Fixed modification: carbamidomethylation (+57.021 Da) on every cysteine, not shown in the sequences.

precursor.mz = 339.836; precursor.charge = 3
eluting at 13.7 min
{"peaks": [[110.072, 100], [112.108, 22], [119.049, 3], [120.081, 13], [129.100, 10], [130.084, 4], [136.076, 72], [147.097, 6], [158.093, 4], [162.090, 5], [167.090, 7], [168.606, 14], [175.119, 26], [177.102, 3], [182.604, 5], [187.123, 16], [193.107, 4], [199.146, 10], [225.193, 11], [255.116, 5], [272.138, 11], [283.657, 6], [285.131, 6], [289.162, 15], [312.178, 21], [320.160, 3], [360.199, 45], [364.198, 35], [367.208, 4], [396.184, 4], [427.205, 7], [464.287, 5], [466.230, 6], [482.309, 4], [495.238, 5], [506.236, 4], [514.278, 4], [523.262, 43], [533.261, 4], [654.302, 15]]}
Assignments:
ion	m/z
imm. H	110.072
imm. Y	136.076
y3+	360.199
y4+	523.262
b3+	364.198
y1+	175.119
y5+	654.302
y2+	289.162
y2-NH3+	272.138
a2+	199.146
b3++	182.604
b4+	495.238
y1-NH3+	158.093
y6++	396.184
y4-NH3+	506.236
Candidates, best first:
1. [Delta:H(2)C(2)]-SLHMYANR - 0.85
Calculated mass: 1016.4862 Da | Share of listed intensity explained: 67% | Cleavages seen: 6 of 7 | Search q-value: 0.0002 | Protein: Apolipoprotein B-100 (APOB, P04114) | Residues: 1203-1210 | Organism: Homo sapiens | Precursor neutral mass: 1016.486 Da | Order not fixed by the main ion series: S1-L2

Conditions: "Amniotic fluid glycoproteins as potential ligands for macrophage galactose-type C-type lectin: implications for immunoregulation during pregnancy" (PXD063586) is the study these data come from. Sampled organism(s): Homo sapiens. The sample: material: amniotic fluid. The protease here was trypsin. Instrument of acquisition: Orbitrap Exploris 480.